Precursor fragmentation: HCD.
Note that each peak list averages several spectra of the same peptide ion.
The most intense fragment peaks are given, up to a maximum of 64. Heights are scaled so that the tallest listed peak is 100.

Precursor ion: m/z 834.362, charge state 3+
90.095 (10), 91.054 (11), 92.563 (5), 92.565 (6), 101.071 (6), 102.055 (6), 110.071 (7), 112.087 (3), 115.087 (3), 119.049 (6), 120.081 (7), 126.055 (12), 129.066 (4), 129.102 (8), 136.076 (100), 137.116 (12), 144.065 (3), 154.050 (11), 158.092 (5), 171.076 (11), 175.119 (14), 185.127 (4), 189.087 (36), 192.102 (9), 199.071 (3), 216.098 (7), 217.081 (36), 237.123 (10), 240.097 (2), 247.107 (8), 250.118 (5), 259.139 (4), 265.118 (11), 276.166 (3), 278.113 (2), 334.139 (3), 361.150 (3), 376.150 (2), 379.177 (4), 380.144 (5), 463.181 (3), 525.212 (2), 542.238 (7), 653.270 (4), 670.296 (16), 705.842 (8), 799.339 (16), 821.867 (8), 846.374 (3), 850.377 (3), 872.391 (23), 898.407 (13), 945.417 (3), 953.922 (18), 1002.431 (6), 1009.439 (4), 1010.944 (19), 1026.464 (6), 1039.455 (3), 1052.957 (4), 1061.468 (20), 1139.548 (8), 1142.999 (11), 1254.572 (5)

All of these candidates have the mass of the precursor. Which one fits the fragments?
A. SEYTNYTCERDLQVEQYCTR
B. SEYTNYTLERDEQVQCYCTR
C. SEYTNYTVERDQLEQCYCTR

Select A (SEYTNYTCERDLQVEQYCTR).

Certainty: 0.99
Ion assignments: y1 at 175.119, y2 at 276.166, y3 at 379.177, y4 at 542.238, y5 at 670.296, y6 at 799.339, y7 at 898.407, y8 at 1026.464, y9 at 1139.548, y10 at 1254.572, y11^2 at 705.842, y13^2 at 821.867, y14^2 at 872.391, y15^2 at 953.922, y16^2 at 1010.944, y17^2 at 1061.468, y18^2 at 1142.999, b2 at 217.081, b3 at 380.144, y1-17 at 158.092, y2-17 at 259.139, y4-17 at 525.212, y5-17 at 653.270, y8-17 at 1009.439, y15-17^2 at 945.417, y16-17^2 at 1002.431, b2-18 at 199.071, b4-18 at 463.181, b17-18^2 at 1052.957, a2 at 189.087, internal TN at 216.098, internal YT-28 at 237.123, internal YT-18 at 247.107, internal NY-28 at 250.118, internal YT at 265.118, internal NY at 278.113, immonium Q at 101.071, immonium E at 102.055, immonium R-17 at 112.087, immonium Y at 136.076